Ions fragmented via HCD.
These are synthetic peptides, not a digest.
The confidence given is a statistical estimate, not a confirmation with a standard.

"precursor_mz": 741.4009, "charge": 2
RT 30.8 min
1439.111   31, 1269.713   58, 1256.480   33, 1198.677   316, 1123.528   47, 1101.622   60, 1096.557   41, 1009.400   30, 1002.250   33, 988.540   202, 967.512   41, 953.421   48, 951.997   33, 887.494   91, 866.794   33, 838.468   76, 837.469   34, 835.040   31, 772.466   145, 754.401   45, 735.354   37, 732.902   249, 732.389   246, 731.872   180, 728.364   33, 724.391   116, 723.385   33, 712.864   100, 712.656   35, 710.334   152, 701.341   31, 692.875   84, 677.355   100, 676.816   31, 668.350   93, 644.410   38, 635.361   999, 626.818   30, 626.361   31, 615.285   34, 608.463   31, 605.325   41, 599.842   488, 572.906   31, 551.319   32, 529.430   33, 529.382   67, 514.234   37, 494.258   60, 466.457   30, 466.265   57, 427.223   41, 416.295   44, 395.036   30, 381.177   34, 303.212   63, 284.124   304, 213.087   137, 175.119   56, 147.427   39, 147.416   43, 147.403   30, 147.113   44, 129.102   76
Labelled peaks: 147.113 [y1 +K]; 303.212 [y2 +R]; 416.295 [y3 +L]; 529.382 [y4 +I]; 644.410 [y5 +D]; 772.466 [y6 +Q]; 887.494 [y7 +D]; 988.540 [y8 +T]; 1101.622 [y9 +I]; 551.319 [y9^2]; 1198.677 [y10 +P]; 599.842 [y10^2]; 1269.713 [y11 +A]; 635.361 [y11^2]; 692.875 [y12^2 +D]; 213.087 [b2 +PD]; 284.124 [b3 +A]; 381.177 [b4 +P]; 494.258 [b5 +I]; 710.334 [b7 +TD]; 953.421 [b9 +QD]; 668.350 [b12^2 +ILR]; 129.102 [y1-18]; 626.361 [y11-18^2]; 466.265 [a5]; 732.389 [precursor-18^2]
First choice: PDAPITDQDILRK (confidence 0.99)
Formula: C64H108N18O22; Monoisotopic mass: 1480.7886 Da; Bond coverage: 12 of 12; Measured neutral mass: 1480.787 Da